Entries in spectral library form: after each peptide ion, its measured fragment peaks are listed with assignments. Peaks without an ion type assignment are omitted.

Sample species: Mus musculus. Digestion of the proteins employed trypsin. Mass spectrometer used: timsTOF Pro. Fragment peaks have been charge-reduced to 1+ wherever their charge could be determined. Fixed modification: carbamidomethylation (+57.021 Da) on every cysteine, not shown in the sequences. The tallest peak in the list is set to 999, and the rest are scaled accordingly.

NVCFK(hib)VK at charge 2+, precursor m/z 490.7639
- 246.181(22) [y2]
- 260.107(18) [internal VC]
- 374.149(42) [b3]
- 460.311(34) [y3]
- 482.260(23) [p-NH3²⁺]
- 521.212(10) [b4]
- 522.238(34) [internal CFK(hib)]
- 607.379(118) [y4]
- 621.303(22) [internal VCFK(hib)]
- 735.354(62) [b5]
- 750.387(28) [y5-NH3]
- 767.411(999) [y5]
- 834.426(11) [b6]
- 866.477(66) [y6]
- 980.524(343) [p]
P(correct): 90%

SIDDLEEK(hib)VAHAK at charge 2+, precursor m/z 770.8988
- 316.153(11) [b3]
- 355.210(14) [y3]
- 426.246(21) [y4]
- 431.178(14) [b4]
- 516.268(18) [a5]
- 525.315(20) [y5]
- 544.262(25) [b5]
- 739.448(23) [y6]
- 868.488(39) [y7]
- 997.533(85) [y8]
- 1110.619(41) [y9]
- 1225.642(77) [y10]
- 1340.674(140) [y11]
- 1540.790(999) [p]
P(correct): 90%